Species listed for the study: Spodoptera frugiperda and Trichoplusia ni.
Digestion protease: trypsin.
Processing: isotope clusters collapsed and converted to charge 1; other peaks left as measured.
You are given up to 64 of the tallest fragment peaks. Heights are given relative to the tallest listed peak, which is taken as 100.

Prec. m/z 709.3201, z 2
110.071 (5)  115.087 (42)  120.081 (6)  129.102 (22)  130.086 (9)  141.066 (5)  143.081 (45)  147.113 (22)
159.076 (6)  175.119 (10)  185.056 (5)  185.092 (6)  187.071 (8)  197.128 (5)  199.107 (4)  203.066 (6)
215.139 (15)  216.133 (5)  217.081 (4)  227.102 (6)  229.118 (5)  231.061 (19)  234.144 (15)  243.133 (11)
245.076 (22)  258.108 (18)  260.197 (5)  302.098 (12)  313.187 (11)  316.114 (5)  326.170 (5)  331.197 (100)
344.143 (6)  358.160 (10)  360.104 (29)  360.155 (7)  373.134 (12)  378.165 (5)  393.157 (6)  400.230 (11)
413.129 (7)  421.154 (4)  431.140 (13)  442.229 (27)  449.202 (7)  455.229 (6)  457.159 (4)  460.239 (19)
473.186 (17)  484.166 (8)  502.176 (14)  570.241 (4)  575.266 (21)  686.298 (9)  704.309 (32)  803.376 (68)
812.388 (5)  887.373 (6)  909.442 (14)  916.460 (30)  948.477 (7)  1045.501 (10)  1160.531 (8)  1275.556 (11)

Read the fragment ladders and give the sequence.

With m/z 709.3201 and charge 2+, the precursor has a neutral mass of 1416.626 Da.

Reading the y ions from the C-terminus, with water plus a proton (19.018) as the start:
y1 147.113: +128.095 = K
y2 234.144: +87.031 = S
y3 331.197: +97.053 = P
y4 460.239: +129.042 = E
y5 575.266: +115.027 = D
y6 704.309: +129.043 = E
y7 803.376: +99.067 = V
y8 916.460: +113.084 = L/I
y9 1045.501: +129.041 = E
y10 1160.531: +115.030 = D
y11 1275.556: +115.025 = D
Gap from the last y ion to MH+: 142.08 = a mass that would fit A + A

b series, N-terminal end first, starting from the mass of a proton (1.007):
b2 143.081: +142.074 = a mass that would fit A + A
b3 258.108: +115.027 = D
b4 373.134: +115.026 = D
b5 502.176: +129.042 = E

From these steps alone: [gap 142.074]DDELVEDEPSK. Each L may be isoleucine.

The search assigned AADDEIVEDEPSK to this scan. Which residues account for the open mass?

Gap 142.074 -> AA (142.074)
Peptide mass: 1416.626 Da (calculated).

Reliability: 0.99
Explained peaks: 331.20 (y3) | 803.38 (y7) | 143.08 (b2) | 115.09 (a2) | 704.31 (y6) | 916.46 (y8) | 360.10 (internal-DDE) | 442.23 (y4-H2O) | 245.08 (internal-DE) | 147.11 (y1) | 129.10 (y1-H2O) | 575.27 (y5) | 231.06 (internal-DD) | 460.24 (y4) | 258.11 (b3) | 473.19 (internal-DDEI) | 234.14 (y2) | 215.14 (internal-EI-CO) | 502.18 (b5) | 431.14 (internal-ADDE) | 302.10 (internal-ADD) | 373.13 (b4) | 1275.56 (y11) | 243.13 (internal-EI) | 313.19 (y3-H2O) | 358.16 (internal-DEI) | 1045.50 (y9) | 130.09 (y1-NH3) | 686.30 (y6-H2O) | 484.17 (b5-H2O) | 1160.53 (y10) | 187.07 (internal-AD) | 185.09 (internal-PS) | 203.07 (internal-DD-CO) | 159.08 (internal-AD-CO) | 344.14 (y6-NH3++) | 227.10 (internal-EP) | 216.13 (y2-H2O) | 229.12 (internal-VE) | 199.11 (internal-EP-CO) | 217.08 (internal-DE-CO)